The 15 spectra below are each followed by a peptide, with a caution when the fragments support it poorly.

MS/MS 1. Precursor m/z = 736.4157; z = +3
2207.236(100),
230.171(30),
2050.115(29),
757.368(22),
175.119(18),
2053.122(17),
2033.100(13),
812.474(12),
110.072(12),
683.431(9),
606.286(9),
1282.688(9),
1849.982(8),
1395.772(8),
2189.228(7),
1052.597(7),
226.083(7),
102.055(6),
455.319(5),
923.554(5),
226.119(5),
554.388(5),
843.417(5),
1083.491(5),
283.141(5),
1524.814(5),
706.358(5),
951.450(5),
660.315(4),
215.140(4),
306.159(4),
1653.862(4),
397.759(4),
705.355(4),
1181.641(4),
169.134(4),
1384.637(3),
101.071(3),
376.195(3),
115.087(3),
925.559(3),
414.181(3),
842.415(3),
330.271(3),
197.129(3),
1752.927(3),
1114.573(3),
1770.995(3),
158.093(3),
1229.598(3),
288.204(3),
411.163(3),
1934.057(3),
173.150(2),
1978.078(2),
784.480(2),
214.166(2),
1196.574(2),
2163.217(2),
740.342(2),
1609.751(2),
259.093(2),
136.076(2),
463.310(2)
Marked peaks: 102.055 is Imm-E; 136.076 is Imm-Y; 158.093 is y1-NH3; 175.119 is y1; 230.171 is tag ion; 330.271 is a1; 397.759 is y4++; 455.319 is b2; 554.388 is b3; 683.431 is b4; 784.480 is a5; 812.474 is b5; 923.554 is y5; 925.559 is b6; 1052.597 is y6; 1181.641 is y7; 1282.688 is y8; 1395.772 is y9; 1524.814 is y10; 1653.862 is y11; 1752.927 is y12; 1770.995 is b11; 1849.982 is y13; 1934.057 is b12; 2207.236 is p
Peptide: K[TMT6plex]PVEELTEEEK[TMT6plex]YVR
Posterior probability: 85%
Could also be: [TMT6plex]-KPVEELTEEEK[TMT6plex]YVR (10%)
The fragments leave the site open.
Cleavages seen: 13 of 13

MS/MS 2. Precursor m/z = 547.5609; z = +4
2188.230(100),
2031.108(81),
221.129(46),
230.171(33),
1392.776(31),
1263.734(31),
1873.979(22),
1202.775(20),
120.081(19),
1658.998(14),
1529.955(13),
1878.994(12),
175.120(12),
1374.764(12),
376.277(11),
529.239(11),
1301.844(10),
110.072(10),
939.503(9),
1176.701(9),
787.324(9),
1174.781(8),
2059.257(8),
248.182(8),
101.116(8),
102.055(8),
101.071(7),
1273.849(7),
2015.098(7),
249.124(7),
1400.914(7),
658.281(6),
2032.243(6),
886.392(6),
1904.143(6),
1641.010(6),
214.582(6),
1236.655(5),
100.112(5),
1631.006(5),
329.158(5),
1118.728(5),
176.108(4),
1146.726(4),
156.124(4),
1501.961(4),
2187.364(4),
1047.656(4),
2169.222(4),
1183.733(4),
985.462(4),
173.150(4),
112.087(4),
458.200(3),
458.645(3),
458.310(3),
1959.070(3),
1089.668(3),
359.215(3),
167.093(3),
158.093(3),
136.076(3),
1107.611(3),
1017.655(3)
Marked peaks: 102.055 is Imm-E; 112.087 is Imm-R-NH3; 158.093 is y1-NH3; 175.120 is y1; 230.171 is tag ion; 329.158 is y3; 359.215 is b1; 458.200 is y4; 529.239 is y5; 658.281 is y6; 787.324 is y7; 886.392 is y8; 985.462 is y9; 1174.781 is a4; 1202.775 is b4; 1273.849 is a5; 1301.844 is b5; 1400.914 is b6; 1501.961 is a7; 1529.955 is b7; 1631.006 is a8; 1658.998 is b8
Peptide: [TMT6plex]-EK[TMT6plex]K[TMT6plex]EVVEEAEN[Ammonia-loss]GR
Posterior probability: 70%

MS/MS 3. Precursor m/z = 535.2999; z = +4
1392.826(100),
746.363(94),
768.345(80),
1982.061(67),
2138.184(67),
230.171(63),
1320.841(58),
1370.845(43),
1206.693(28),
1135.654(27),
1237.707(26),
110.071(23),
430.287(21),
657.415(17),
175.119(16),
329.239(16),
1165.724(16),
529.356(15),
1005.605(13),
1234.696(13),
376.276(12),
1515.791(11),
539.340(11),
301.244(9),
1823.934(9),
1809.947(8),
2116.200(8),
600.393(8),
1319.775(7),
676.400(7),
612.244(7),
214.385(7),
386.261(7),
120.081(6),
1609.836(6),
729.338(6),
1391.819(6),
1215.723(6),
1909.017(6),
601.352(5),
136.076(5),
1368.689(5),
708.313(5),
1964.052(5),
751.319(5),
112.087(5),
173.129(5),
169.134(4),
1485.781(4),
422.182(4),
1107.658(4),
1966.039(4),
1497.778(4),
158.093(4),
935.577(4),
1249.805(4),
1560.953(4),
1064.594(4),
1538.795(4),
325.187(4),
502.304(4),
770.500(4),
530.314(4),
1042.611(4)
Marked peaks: 112.087 is Imm-R-NH3; 158.093 is y1-NH3; 175.119 is y1; 230.171 is tag ion; 301.244 is a1; 325.187 is int(PVQ); 329.239 is b1; 422.182 is y3; 430.287 is b2; 529.356 is b3; 600.393 is b4; 657.415 is b5; 729.338 is y6-NH3; 746.363 is y6; 770.500 is b6; 1368.689 is y10; 1392.826 is b10; 1538.795 is y12; 1609.836 is y13; 1809.947 is y15; 2138.184 is p
Peptide: [TMT6plex]-VTVAGLAGK[TMT6plex]DPVQC[Carbamidomethyl]SR + a sodium ion in place of a proton (+21.982 Da) (site open)
Posterior probability: 90%

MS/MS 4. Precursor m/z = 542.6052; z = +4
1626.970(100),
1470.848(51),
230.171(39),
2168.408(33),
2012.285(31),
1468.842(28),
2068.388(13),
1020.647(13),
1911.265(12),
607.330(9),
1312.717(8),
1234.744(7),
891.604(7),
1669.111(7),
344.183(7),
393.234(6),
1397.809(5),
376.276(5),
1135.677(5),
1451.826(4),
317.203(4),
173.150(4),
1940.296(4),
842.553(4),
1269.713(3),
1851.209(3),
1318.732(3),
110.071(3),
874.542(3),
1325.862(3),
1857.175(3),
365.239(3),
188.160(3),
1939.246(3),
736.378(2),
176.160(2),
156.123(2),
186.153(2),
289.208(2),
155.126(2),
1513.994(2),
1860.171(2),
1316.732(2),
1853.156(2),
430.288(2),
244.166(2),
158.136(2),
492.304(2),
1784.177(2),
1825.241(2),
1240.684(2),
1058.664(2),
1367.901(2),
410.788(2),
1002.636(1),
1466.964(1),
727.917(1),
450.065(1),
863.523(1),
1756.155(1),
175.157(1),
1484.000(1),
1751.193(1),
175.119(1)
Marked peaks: 230.171 is tag ion; 289.208 is a1; 317.203 is b1; 376.276 is y1; 842.553 is b4; 1325.862 is y7; 1367.901 is b7; 1466.964 is b8; 1851.209 is y10
Peptide: [TMT6plex]-SPAK[TMT6plex]PK[TMT6plex]AVK[Succinyl]PK[TMT6plex]
Posterior probability: 40%

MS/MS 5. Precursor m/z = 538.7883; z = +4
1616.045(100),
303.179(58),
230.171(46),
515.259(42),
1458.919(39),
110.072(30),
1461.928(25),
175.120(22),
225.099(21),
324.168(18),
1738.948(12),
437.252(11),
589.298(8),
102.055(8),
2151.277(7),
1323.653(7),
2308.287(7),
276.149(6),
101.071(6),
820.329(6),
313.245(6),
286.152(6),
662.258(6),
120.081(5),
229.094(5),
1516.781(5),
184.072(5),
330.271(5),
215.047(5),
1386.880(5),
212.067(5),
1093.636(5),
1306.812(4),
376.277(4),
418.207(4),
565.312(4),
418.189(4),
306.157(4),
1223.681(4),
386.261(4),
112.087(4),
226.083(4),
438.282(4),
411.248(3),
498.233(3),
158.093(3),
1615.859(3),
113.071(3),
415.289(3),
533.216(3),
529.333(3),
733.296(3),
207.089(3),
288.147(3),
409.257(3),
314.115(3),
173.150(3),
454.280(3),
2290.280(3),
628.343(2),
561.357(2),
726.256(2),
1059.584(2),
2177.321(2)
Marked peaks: 101.071 is Imm-Q; 102.055 is Imm-E; 110.072 is Imm-H; 112.087 is Imm-R-NH3; 158.093 is y1-NH3; 175.120 is y1; 207.089 is b2-H2O; 225.099 is b2; 230.171 is tag ion; 286.152 is y2-NH3; 303.179 is y2; 306.157 is b3-H2O; 324.168 is b3; 409.257 is a4; 418.207 is y3; 437.252 is b4; 498.233 is y4-NH3; 515.259 is y4; 529.333 is int(NGK[TMT6plex]); 565.312 is b5; 628.343 is y5; 1093.636 is b8
Peptide: HSVIQNGK[TMT6plex]ENSTIPDQR
Posterior probability: 99%
Cleavages seen: 10 of 16

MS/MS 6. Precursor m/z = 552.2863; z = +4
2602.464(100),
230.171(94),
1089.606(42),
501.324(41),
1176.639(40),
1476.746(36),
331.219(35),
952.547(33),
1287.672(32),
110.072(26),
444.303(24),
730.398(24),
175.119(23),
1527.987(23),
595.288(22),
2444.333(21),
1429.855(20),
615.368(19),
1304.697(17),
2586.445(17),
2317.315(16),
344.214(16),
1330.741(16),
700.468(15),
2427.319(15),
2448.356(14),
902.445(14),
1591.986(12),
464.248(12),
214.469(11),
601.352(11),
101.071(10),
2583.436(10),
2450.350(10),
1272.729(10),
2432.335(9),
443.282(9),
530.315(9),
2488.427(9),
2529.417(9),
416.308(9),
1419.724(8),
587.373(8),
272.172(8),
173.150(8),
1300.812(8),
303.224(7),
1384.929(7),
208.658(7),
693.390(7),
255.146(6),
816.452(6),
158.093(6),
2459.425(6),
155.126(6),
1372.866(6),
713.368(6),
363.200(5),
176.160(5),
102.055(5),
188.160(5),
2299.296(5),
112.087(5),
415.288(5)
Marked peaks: 101.071 is Imm-Q; 110.072 is Imm-H; 112.087 is Imm-R-NH3; 158.093 is y1-NH3; 175.119 is y1; 230.171 is tag ion; 303.224 is a1; 331.219 is b1; 363.200 is y3; 416.308 is a2; 444.303 is b2; 464.248 is y4; 501.324 is b3; 587.373 is a4; 595.288 is y5; 615.368 is b4; 713.368 is b5-NH3; 730.398 is b5; 902.445 is b7; 952.547 is y6; 1089.606 is y7; 1176.639 is y8; 1287.672 is y9-NH3; 1304.697 is y9; 1419.724 is y10; 1476.746 is y11
Peptide: [TMT6plex]-TIGNN[Deamidated]GDQSHK[TMT6plex]MTTSR
Posterior probability: 99%
Cleavages seen: 14 of 15

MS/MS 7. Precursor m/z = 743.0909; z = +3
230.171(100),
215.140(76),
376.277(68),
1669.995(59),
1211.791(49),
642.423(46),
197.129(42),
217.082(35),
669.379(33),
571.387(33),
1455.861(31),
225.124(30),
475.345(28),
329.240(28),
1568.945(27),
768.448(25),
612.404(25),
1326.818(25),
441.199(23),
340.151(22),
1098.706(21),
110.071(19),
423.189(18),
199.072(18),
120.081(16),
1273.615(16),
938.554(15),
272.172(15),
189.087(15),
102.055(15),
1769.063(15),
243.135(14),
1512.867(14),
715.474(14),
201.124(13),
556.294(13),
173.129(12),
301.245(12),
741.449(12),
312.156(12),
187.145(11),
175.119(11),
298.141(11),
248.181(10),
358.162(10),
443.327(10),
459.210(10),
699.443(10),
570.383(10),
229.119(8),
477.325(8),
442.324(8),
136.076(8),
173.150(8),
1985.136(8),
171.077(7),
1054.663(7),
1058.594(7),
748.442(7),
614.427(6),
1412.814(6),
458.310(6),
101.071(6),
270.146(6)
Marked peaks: 102.055 is a1; 110.071 is Imm-H; 173.129 is int(TV-CO); 189.087 is int(DT-CO); 199.072 is int(DT-H2O); 201.124 is int(TV); 215.140 is a2; 217.082 is int(DT); 225.124 is b2-H2O; 229.119 is int(LD); 230.171 is tag ion; 243.135 is b2; 340.151 is b3-H2O; 358.162 is b3; 376.277 is y1; 441.199 is b4-H2O; 459.210 is b4; 475.345 is y2; 612.404 is y3; 741.449 is y4; 1098.706 is y5; 1211.791 is y6; 1326.818 is y7; 1455.861 is y8; 1568.945 is y9; 1669.995 is y10; 1769.063 is y11; 1985.136 is y13
Peptide: ELDTVTLEDIK[TMT6plex]EHVK[TMT6plex]
Posterior probability: 99%
Cleavages seen: 13 of 14

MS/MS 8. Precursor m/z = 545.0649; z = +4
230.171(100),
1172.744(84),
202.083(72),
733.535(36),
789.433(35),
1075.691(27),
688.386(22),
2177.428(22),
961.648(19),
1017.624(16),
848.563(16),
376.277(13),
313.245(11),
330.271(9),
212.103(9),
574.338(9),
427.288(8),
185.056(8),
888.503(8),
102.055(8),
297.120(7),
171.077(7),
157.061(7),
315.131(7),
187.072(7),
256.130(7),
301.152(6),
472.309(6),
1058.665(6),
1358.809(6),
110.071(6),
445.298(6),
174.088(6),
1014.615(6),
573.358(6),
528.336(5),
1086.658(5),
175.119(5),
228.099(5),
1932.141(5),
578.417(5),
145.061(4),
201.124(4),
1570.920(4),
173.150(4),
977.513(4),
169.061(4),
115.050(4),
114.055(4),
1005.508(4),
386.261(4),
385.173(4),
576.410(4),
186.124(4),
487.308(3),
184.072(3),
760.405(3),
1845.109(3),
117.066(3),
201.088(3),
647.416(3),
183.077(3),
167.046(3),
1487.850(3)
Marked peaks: 102.055 is Imm-E; 117.066 is a2; 145.061 is b2; 228.099 is b3-H2O; 230.171 is tag ion; 315.131 is b4-H2O; 376.277 is y1; 574.338 is int(SK[TMT6plex]E); 733.535 is y2; 848.563 is y3; 961.648 is y4; 977.513 is a8; 1005.508 is b8; 1058.665 is y5-NH3; 1075.691 is y5; 1172.744 is y6; 1358.809 is y8; 1487.850 is y9; 1845.109 is y10; 1932.141 is y11
Peptide: GSTSK[TMT6plex]EGEPNLDK[TMT6plex]K[TMT6plex]
Posterior probability: 99%
Cleavages seen: 11 of 13

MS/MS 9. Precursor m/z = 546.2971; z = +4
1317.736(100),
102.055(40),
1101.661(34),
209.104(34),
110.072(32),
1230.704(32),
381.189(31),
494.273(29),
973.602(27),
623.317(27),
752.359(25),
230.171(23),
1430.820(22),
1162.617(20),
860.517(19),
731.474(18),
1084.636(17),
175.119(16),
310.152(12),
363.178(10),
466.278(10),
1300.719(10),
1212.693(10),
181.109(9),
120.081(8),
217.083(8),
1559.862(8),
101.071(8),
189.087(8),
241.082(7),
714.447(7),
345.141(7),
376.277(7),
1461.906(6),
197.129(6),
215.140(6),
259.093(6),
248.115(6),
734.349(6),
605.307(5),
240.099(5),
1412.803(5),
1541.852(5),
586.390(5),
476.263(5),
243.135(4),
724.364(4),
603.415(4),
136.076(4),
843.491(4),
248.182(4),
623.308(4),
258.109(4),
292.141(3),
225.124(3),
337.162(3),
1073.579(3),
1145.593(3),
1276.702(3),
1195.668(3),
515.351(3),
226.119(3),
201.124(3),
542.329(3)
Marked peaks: 101.071 is Imm-Q; 102.055 is Imm-E; 110.072 is Imm-H; 175.119 is y1; 181.109 is a2; 189.087 is int(SE-CO); 201.124 is int(LS); 209.104 is b2; 215.140 is int(LE-CO); 217.083 is int(SE); 225.124 is int(LE-H2O); 230.171 is tag ion; 240.099 is int(EQ-H2O); 241.082 is int(EE-H2O); 243.135 is int(LE); 258.109 is int(EQ); 259.093 is int(EE); 292.141 is b3-H2O; 310.152 is b3; 345.141 is int(SEQ); 363.178 is b4-H2O; 381.189 is b4; 466.278 is a5; 476.263 is b5-H2O; 494.273 is b5; 515.351 is y2-NH3; 542.329 is y7-H2O++; 586.390 is y3-NH3; 603.415 is y3; 605.307 is b6-H2O; 623.317 is b6; 714.447 is y4-NH3; 724.364 is a7; 731.474 is y4; 734.349 is b7-H2O; 752.359 is b7; 843.491 is y5-NH3; 860.517 is y5; 973.602 is y6; 1084.636 is y7-NH3; 1101.661 is y7; 1212.693 is y8-H2O; 1230.704 is y8; 1300.719 is y9-NH3; 1317.736 is y9; 1412.803 is y10-H2O; 1430.820 is y10; 1541.852 is y11-H2O; 1559.862 is y11
Peptide: HATALEELSEQLEQAK[TMT6plex]R
Posterior probability: 99%
Cleavages seen: 14 of 16

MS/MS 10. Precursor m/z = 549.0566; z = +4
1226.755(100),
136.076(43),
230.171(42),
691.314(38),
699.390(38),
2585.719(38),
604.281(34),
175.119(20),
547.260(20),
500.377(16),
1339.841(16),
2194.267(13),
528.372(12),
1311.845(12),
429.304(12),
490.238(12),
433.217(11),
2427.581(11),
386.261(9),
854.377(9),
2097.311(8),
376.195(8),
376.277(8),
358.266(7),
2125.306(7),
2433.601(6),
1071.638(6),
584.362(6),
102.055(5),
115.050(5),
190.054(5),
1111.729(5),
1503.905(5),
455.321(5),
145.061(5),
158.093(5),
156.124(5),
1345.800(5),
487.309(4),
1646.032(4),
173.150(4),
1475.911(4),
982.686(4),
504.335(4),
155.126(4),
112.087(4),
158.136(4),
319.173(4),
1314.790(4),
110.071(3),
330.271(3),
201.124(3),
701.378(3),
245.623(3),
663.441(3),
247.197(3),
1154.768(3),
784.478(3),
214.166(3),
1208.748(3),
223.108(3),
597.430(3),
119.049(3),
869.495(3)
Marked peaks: 102.055 is Imm-E; 112.087 is Imm-R-NH3; 115.050 is int(GG); 136.076 is Imm-Y; 145.061 is int(SG); 158.093 is y1-NH3; 175.119 is y1; 230.171 is tag ion; 245.623 is y6++; 319.173 is y3; 330.271 is a1; 376.195 is y4; 429.304 is b2; 433.217 is y5; 455.321 is int(PK[TMT6plex]); 487.309 is int(K[TMT6plex]E); 490.238 is y6; 500.377 is a3; 528.372 is b3; 547.260 is y7; 584.362 is int(PK[TMT6plex]E); 604.281 is y8; 691.314 is y9; 699.390 is int(PK[TMT6plex]ED); 854.377 is y10; 982.686 is b5; 1111.729 is b6; 1208.748 is b7-H2O; 1226.755 is b7; 1311.845 is a8; 1339.841 is b8
Peptide: K[TMT6plex]AVPK[TMT6plex]EDIYSGGGGGGSR
Posterior probability: 55%
Could also be: [TMT6plex]-KAVPK[TMT6plex]EDIYSGGGGGGSR (45%)
The fragments leave the site open.

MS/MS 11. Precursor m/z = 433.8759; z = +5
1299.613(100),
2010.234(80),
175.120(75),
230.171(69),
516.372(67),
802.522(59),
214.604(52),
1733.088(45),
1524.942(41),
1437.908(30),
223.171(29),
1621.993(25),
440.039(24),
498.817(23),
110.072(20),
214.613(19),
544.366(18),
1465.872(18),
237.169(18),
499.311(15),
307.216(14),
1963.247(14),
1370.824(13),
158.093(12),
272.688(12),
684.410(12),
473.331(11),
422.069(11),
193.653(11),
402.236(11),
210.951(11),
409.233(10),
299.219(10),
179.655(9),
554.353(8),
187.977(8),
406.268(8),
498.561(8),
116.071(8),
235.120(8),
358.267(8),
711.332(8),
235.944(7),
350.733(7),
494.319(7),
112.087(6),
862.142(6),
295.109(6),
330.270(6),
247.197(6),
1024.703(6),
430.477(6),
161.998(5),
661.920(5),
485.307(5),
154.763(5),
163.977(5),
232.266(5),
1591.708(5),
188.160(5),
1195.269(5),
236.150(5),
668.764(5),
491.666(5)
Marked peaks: 112.087 is Imm-R-NH3; 230.171 is tag ion; 237.169 is y2++; 272.688 is y3++; 358.267 is y1-H2O; 430.477 is p-NH3^5; 473.331 is y2; 544.366 is y3; 1024.703 is b5; 1621.993 is b11
Peptide: [TMT6plex]-K[TMT6plex]PLARPN[Deamidated]SRAAAPK[TMT6plex]
Posterior probability: 20%
Could also be: [TMT6plex]-K[TMT6plex]PLARPNSRAAAPK[TMT6plex] via the M+1 peak (5%)
The 1 Da shift has two readings: isotope or deamidation.

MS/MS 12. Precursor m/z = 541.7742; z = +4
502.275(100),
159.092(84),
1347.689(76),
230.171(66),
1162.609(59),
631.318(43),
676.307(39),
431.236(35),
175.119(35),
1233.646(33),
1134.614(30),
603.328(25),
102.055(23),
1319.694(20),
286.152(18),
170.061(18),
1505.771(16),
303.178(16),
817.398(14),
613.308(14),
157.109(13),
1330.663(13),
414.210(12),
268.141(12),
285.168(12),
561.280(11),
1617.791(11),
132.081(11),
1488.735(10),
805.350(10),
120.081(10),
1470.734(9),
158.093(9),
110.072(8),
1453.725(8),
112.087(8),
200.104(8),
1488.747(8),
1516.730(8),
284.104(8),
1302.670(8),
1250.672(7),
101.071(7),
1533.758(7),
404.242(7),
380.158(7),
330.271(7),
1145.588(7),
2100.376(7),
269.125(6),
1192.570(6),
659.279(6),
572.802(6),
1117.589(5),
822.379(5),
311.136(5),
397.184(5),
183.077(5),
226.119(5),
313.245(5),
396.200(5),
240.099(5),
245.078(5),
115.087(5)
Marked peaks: 101.071 is Imm-Q; 102.055 is Imm-E; 112.087 is Imm-R-NH3; 120.081 is Imm-F; 157.109 is y1-H2O; 158.093 is y1-NH3; 159.092 is Imm-W; 175.119 is y1; 200.104 is int(AQ); 230.171 is tag ion; 245.078 is int(ED); 268.141 is b2-NH3; 285.168 is b2; 286.152 is y2-NH3; 303.178 is y2; 404.242 is a3; 414.210 is y3-NH3; 431.236 is y3; 502.275 is y4; 561.280 is b4; 572.802 is b7-H2O++; 613.308 is y5-H2O; 631.318 is y5; 659.279 is b5-NH3; 676.307 is b5; 805.350 is b6; 817.398 is y6; 1134.614 is a7; 1145.588 is b7-NH3; 1162.609 is b7; 1233.646 is b8; 1319.694 is a9; 1330.663 is b9-NH3; 1347.689 is b9; 1505.771 is a10; 1516.730 is b10-NH3; 1533.758 is b10
Peptide: RQFEDEK[TMT6plex]ANWEAQQR
Posterior probability: 99%
Cleavages seen: 12 of 14

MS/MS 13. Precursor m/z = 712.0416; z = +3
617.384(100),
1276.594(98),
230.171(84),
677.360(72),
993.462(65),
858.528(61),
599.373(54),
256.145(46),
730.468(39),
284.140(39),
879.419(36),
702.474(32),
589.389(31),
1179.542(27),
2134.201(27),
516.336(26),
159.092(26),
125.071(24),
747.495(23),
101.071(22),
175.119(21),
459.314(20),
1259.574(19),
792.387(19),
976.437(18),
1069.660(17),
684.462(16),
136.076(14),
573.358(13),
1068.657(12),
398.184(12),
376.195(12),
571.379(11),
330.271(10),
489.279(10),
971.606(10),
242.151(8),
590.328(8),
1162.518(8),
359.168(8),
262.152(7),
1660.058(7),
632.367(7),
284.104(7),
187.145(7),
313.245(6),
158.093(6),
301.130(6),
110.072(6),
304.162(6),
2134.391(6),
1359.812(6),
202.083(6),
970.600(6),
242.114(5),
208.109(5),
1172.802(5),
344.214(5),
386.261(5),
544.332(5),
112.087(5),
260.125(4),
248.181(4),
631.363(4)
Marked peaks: 101.071 is Imm-Q; 112.087 is Imm-R-NH3; 158.093 is y1-NH3; 159.092 is Imm-W; 175.119 is y1; 202.083 is int(NS); 230.171 is tag ion; 242.114 is int(TGT-H2O); 242.151 is int(LQ); 256.145 is int(PW-CO); 260.125 is int(TGT); 262.152 is y2; 284.140 is int(PW); 301.130 is int(WN); 330.271 is a1; 359.168 is y3-NH3; 376.195 is y3; 398.184 is int(PWN); 459.314 is b2; 489.279 is y4; 516.336 is b3; 589.389 is a4; 590.328 is y5; 599.373 is b4-H2O; 617.384 is b4; 677.360 is y6; 702.474 is a5; 730.468 is b5; 792.387 is y7; 858.528 is b6; 879.419 is y8; 976.437 is y9-NH3; 993.462 is y9; 1162.518 is y10-NH3; 1179.542 is y10; 1259.574 is y11-NH3; 1276.594 is y11
Peptide: K[TMT6plex]TGTLQPWNSDSTLNSR
Posterior probability: 95%
Could also be: [TMT6plex]-KTGTLQPWNSDSTLNSR (5%)
The fragments leave the site open.
Cleavages seen: 15 of 16

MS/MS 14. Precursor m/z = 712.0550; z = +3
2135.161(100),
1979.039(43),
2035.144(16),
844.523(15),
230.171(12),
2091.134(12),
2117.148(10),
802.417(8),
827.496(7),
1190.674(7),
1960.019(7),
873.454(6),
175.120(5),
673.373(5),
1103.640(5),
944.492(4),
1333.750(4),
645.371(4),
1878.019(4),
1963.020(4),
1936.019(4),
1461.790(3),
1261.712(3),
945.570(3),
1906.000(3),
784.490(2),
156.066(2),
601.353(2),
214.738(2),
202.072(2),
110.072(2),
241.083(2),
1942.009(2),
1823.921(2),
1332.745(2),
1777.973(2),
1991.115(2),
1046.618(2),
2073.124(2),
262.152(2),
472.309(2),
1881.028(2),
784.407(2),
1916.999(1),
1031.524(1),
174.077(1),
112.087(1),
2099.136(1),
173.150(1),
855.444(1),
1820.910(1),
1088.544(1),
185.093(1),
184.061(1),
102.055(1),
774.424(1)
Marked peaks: 102.055 is Imm-E; 112.087 is Imm-R-NH3; 175.120 is y1; 230.171 is tag ion; 262.152 is y2; 673.373 is b4; 774.424 is a5; 784.407 is b5-H2O; 802.417 is b5; 827.496 is y5-NH3; 844.523 is y5; 855.444 is b6-H2O; 873.454 is b6; 944.492 is b7; 945.570 is y6; 1031.524 is b8; 1046.618 is y7; 1088.544 is b9; 1103.640 is y8; 1190.674 is y9; 1261.712 is y10; 1332.745 is y11; 1461.790 is y12
Peptide: [TMT6plex]-TGGK[Succinyl]EAASGTTPQK[TMT6plex]SR
Posterior probability: 80%

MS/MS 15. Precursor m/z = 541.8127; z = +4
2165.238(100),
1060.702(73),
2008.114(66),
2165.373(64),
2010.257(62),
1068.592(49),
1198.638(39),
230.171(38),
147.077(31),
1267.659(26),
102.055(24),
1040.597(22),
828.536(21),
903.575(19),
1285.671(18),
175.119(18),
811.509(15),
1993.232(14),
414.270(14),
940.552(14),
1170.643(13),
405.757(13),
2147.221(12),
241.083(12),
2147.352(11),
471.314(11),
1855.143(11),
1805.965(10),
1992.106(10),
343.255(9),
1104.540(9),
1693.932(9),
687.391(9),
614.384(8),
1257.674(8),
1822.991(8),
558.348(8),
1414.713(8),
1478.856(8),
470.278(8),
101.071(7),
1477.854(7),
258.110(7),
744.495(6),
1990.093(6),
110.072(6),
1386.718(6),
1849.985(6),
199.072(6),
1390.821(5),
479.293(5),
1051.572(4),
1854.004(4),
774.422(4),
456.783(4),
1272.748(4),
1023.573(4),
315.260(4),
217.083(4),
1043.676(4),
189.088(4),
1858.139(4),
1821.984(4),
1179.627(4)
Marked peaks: 101.071 is Imm-Q; 102.055 is Imm-E; 175.119 is y1; 230.171 is tag ion; 315.260 is a1; 343.255 is b1; 471.314 is b2; 558.348 is b3; 687.391 is b4; 774.422 is b5; 1043.676 is y5-NH3; 1060.702 is y5; 1104.540 is b8; 1272.748 is y7-NH3; 1390.821 is y8; 1477.854 is y9; 1478.856 is y9 iso1; 1693.932 is y11; 1821.984 is y12; 1822.991 is y12 iso1
Peptide: [TMT6plex]-LQSESTNN[Deamidated]GK[TMT6plex]NK[TMT6plex]R
Posterior probability: 98%
Cleavages seen: 7 of 12

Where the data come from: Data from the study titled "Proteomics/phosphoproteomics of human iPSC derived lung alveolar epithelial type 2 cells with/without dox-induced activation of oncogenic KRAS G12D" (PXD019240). Source organism: Homo sapiens. Protease: trypsin. Instrument of acquisition: Q Exactive HF-X. Fragments with a clear isotope pattern were recalculated as singly charged ions.